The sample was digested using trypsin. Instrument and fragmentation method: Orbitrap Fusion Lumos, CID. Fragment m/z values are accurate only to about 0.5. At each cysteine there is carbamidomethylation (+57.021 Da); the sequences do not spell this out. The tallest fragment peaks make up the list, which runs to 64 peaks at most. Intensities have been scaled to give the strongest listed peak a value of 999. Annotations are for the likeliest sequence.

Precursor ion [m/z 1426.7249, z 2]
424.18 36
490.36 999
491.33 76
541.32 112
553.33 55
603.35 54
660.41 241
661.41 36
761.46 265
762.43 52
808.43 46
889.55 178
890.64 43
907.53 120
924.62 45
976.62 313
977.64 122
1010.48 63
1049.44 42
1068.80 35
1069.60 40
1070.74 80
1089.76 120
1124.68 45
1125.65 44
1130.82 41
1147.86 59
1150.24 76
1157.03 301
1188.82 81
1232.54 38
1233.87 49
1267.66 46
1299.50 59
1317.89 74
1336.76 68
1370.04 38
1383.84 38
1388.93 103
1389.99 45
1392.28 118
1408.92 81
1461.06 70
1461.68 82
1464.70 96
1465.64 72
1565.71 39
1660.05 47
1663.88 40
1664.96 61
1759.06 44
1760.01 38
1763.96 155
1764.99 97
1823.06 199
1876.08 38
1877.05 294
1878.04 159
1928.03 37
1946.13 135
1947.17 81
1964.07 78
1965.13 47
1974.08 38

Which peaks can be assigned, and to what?
y4 (490.36) | y5 (603.35) | y6 (660.41) | y7 (761.46) | y10 (976.62) | y11 (1089.76) | y12 (1188.82) | y13 (1317.89) | y14 (1388.93) | y19 (1946.13) | y23++ (1157.03) | b6 (541.32) | b9 (808.43) | b10 (907.53) | b15 (1464.70) | b17 (1664.96) | b18 (1763.96) | b19 (1877.05) | b20 (1964.07) | y19-H2O (1928.03) | y23-H2O++ (1147.86) | b5-H2O (424.18) | b10-H2O or y9 (889.55) | y4 13C (491.33) | y6 13C (661.41) | y7 13C (762.43) | y10 13C (977.64) | y14 13C (1389.99) | b15 13C (1465.64) | b18 13C (1764.99) | b19 13C (1878.04) | y19 13C (1947.17) | b20 13C (1965.13)

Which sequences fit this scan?
[-17.0265]-QGDSAVPAVVGEEEIAEVLSGATGIPVFK
Probability correct: 0.90
Other contenders: none

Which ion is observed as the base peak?
The annotation at m/z 490.36 is y4, which stands for the last 4 residues (PVFK), charge 1+.

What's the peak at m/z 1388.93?
At m/z 1388.93: y14, corresponding to the last 14 residues (AEVLSGATGIPVFK), charge 1+.